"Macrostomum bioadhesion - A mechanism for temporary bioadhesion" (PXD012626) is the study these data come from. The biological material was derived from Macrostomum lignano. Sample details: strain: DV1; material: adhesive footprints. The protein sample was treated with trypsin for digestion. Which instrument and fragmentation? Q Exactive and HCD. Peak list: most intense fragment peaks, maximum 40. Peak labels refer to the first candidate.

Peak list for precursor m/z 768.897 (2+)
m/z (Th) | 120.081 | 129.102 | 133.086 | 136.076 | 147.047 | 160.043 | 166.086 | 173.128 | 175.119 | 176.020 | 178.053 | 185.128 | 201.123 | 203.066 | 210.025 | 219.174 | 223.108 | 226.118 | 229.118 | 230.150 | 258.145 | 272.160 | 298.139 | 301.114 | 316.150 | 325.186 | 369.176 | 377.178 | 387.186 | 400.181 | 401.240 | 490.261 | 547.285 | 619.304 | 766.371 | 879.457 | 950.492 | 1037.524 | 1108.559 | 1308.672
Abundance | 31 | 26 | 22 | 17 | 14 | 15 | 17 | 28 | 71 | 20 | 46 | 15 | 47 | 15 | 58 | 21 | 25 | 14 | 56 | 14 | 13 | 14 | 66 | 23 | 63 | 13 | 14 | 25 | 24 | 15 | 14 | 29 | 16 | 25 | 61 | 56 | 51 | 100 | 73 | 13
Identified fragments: 175.119 [y1], 377.178 [y3], 490.261 [y4], 619.304 [y5], 766.371 [y6], 879.457 [y7], 950.492 [y8], 1037.524 [y9], 1108.559 [y10], 1308.672 [y12], 229.118 [b2], 316.150 [b3], 298.139 [b3-H2O], 201.123 [a2], 185.128 [internal LA], 203.066 [internal DS], 272.160 [internal SLA], 387.186 [internal DSLA], 120.081 [immonium F]
Assignment: LDSLASALFEISDR
Confidence: almost certain
Competing matches: none close
Monoisotopic mass: 1535.7831 Da | Backbone bonds with an ion: 11 of 13 | Observed mass: 1535.779 Da